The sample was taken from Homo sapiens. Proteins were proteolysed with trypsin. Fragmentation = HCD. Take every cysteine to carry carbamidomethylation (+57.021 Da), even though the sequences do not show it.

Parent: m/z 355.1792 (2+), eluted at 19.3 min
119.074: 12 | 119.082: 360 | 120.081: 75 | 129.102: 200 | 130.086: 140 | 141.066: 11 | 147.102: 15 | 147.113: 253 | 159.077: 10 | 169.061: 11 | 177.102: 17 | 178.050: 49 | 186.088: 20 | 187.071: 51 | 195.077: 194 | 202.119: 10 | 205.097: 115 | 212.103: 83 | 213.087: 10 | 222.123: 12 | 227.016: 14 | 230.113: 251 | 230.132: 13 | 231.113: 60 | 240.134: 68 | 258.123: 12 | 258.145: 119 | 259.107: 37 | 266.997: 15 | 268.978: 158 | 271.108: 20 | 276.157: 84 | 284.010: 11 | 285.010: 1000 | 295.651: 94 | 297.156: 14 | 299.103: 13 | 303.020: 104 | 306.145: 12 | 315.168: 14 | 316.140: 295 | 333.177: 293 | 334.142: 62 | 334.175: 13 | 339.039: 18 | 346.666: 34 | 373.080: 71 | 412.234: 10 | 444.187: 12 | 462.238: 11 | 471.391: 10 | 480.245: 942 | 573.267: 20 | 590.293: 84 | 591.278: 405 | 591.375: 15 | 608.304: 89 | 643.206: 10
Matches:
1. TQFGEK	0.99
Modified residues: none; Monoisotopic mass: 708.3443 Da; Error: -0.6 ppm; Matched intensity: 56%; Backbone bonds with an ion: 5 of 5; Protein's organism: Homo sapiens; Measured neutral mass: 708.344 Da; Order not shown by the fragments: none
Annotation:
y1 +K	147.113
y2 +E	276.157
y3 +G	333.177
y4 +F	480.245
y5 +Q	608.304
b2 +TQ	230.113
y1-H2O	129.102
y1-NH3	130.086
y2-H2O	258.145
y3-H2O	315.168
y4-H2O	462.238
y5-H2O	590.293
y5-NH3	591.278
y5-H2O++	295.651
b2-H2O	212.103
b2-NH3	213.087
a2	202.119
p-NH3++	346.666
int(GE-CO)	159.077
int(GE-H2O)	169.061
int(FG-CO)	177.102
int(GE)	187.071
int(FG)	205.097
int(FGE)	334.142
Imm-F	120.081